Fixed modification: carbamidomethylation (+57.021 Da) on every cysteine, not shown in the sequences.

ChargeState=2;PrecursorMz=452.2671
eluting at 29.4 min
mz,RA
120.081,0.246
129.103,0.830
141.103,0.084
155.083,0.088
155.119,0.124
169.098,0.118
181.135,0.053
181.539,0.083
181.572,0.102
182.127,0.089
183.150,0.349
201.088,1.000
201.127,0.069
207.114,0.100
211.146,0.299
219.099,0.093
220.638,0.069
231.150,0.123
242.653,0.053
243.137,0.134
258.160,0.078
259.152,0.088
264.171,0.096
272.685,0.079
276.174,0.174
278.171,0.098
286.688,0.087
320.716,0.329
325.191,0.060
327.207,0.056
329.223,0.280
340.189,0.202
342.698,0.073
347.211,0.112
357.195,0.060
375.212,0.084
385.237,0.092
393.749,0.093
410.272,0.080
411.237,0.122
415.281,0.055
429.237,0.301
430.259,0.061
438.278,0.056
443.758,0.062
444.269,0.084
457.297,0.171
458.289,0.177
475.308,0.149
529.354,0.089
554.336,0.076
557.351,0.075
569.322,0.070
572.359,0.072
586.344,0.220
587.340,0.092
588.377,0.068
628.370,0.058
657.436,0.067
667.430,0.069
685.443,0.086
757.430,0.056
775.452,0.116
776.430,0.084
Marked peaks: 219.099 is y2, 429.237 is y4, 628.370 is y6, 775.452 is y7, 276.174 is b2, 475.308 is b4, 572.359 is b5, 286.688 is b5++, 685.443 is b6, 201.088 is y2-H2O, 757.430 is y7-H2O, 258.160 is b2-H2O, 457.297 is b4-H2O, 278.171 is b5-NH3++, 667.430 is b6-H2O, 443.758 is prec-NH3++, 340.189 is internal-PLE, 347.211 is internal-FKA, 120.081 is immonium F
Call: KFKAPLEA (95%)
Modified residues: none
Theoretical neutral mass: 902.5226 Da
Error: -3.2 ppm
Share of listed intensity explained: 36%
Cleavages seen: 5 of 7
Protein: Secretoglobin family 1D member 1 (SCGB1D1, O95968)
Residues: 48-55
Species: Homo sapiens
Order not fixed by the main ion series: K3-A4, E7-A8

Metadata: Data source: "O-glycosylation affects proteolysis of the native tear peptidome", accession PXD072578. Species of origin: Homo sapiens. Experimental condition: material: tear fluid; extract: endogenous peptides (10 kDa filtrate). The spectra come from peptides that were not subjected to protease digestion. Acquisition: HCD on Orbitrap Eclipse.